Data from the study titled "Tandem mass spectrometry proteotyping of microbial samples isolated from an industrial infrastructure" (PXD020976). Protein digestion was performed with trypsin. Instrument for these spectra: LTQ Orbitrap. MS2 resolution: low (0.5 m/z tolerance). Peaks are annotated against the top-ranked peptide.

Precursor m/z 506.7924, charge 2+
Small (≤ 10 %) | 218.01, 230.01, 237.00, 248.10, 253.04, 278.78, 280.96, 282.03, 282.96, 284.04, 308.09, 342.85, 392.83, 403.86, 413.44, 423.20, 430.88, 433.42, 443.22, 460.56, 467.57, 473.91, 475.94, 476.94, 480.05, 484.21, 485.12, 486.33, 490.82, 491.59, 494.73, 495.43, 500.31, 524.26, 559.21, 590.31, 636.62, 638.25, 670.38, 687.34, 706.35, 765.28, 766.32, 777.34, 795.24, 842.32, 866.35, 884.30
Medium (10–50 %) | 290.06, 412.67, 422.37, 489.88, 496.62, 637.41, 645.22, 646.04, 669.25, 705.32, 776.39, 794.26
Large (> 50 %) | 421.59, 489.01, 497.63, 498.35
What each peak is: y2 (248.10), b3-18 (290.06), b3 (308.09), y7-18^2+ (412.67), y7^2+ (421.59), prec-18^2+ (497.63), b5 (524.26), y5 (590.31), b6 (637.41), b6 13C (638.25), y6-18 (687.34), y6 (705.32), y6 13C (706.35), b7 (765.28), b7 13C (766.32), y7 (842.32), b8 (866.35)
Ranking:
- GLHDTLKTK - 99%
Modifications: none | Bonds covered: 7 of 8 | Source protein: ATP synthase subunit alpha (atpA, B2UGV1) | Protein positions: 470-478 | Precursor neutral mass: 1011.570 Da | Order taken from the database: G1-L2